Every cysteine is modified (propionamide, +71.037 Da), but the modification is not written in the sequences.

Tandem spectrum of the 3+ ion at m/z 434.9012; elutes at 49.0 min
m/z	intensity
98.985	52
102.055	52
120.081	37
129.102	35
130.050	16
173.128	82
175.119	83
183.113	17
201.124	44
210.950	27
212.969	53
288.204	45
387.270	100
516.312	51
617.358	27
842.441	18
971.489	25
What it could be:
#1 ISIEGGETEVIR [near certain]
Modified residues: none
Molecular formula: C55H95N15O21
Calculated monoisotopic mass: 1301.6827 Da
Share of listed intensity explained: 71%
Backbone bonds with an ion: 6 of 11
Source protein: Low-density lipoprotein receptor-related protein 2 (LRP2, F1N6H1)
Residues: 2257-2268
Taxon: Bos taurus
Precursor neutral mass: 1301.682 Da
Identified fragments: imm E at 102.06, a2+ at 173.13, y1+ at 175.12, b2-H2O+ at 183.11, b2+ at 201.12, y2+ at 288.20, y3+ at 387.27, y4+ at 516.31, y5+ at 617.36, y8-H2O+ at 842.44, y9-H2O+ at 971.49

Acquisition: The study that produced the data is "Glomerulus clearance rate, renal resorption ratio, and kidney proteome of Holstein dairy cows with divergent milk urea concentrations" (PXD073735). Sample: Bos taurus. Conditions of this sample: strain: German Holstein; material: kidney cortex and medulla; medium: total mixed ration, 15% crude protein. enzyme=trypsin. Instrument | Q Exactive HF.